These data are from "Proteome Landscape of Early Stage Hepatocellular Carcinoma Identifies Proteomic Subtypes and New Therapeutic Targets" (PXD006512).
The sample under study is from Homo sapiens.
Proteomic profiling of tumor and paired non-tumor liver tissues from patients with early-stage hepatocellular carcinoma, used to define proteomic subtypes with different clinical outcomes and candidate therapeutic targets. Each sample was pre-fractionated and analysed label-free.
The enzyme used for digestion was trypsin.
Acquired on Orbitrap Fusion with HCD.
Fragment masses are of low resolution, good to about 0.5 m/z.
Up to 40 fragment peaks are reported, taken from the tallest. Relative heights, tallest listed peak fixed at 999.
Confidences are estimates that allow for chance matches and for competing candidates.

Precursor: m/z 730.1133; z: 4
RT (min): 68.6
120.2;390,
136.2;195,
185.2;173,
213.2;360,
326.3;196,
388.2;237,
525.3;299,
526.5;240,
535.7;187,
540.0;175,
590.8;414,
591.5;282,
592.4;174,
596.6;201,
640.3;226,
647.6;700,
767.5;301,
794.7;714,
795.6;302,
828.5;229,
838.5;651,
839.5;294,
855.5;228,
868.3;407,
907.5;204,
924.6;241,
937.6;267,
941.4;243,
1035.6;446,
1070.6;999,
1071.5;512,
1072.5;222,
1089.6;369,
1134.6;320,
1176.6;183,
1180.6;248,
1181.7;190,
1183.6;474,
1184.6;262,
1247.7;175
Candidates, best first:
- DGTTHQTSLELFMYLNEVAGK[Carbamidomethyl]HGVGR (0.70)
Ion assignments: 388.2: y4 | 525.3: y5 | 767.5: y7 | 838.5: y8 | 937.6: y9 | 1180.6: y11 | 590.8: y11++ | 647.6: y12++ | 794.7: y14++ | 868.3: y15++ | 924.6: y16++ | 640.3: b6 | 828.5: b8 | 941.4: b9 | 1070.6: b10 | 535.7: b10++ | 1183.6: b11 | 120.2: Imm-F | 136.2: Imm-Y | 839.5: y8 iso1 | 1071.5: b10 iso1 | 1181.7: y11 iso1 | 1184.6: b11 iso1